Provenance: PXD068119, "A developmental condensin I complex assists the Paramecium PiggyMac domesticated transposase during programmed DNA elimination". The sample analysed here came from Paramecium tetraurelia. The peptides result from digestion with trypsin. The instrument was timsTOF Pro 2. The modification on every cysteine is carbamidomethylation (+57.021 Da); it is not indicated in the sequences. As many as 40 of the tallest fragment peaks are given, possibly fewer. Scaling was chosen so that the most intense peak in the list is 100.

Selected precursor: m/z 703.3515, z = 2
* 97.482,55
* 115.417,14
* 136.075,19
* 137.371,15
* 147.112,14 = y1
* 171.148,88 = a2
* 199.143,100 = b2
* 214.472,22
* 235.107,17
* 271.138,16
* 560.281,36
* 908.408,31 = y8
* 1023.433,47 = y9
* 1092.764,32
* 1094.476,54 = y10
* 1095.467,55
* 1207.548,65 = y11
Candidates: {"VVIADFNQEAGDK": "90%"}
Mods: none | Matched intensity: 59% | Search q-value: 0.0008 | Protein: Uncharacterized protein (GSPATT00031585001, A0BS37) | Location: 33-45 | Species: Paramecium tetraurelia | Neutral mass: 1404.688 Da